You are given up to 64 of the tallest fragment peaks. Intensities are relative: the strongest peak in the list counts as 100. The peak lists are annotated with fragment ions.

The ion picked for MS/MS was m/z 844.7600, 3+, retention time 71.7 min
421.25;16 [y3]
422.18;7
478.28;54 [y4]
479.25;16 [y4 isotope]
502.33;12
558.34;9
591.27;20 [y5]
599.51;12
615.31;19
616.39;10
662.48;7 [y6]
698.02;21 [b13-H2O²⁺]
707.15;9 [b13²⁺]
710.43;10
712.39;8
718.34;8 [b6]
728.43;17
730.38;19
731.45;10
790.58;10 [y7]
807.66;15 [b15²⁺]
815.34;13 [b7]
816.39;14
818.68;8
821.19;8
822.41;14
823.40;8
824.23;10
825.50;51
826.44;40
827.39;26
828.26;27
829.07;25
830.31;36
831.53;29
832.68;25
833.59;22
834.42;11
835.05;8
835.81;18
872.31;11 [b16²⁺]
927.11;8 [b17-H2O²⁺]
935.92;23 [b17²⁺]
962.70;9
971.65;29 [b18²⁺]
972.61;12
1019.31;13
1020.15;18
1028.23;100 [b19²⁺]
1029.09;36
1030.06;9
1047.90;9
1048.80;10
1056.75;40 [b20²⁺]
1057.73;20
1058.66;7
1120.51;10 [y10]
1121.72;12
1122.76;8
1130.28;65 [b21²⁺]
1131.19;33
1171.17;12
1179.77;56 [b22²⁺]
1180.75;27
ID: HGNFDFPVGQVTLNSEQALGFVR
Reliability: 99%
Modifications: none
Chemical formula: C114H170N32O34
Monoisotopic mass: 2531.2557 Da
Explained intensity: 41%
Cleavages seen: 11 of 22
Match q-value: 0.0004
Residues the ladder does not order: H1-F6, V8-L13, N14-S15

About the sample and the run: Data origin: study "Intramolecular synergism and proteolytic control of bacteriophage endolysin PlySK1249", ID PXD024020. Species listed for the study: Streptococcus agalactiae FSL S3-026 and Streptococcus dysgalactiae subsp. equisimilis SK1249. Enzyme used for proteolysis: trypsin. Fragment m/z values are accurate only to about 0.5.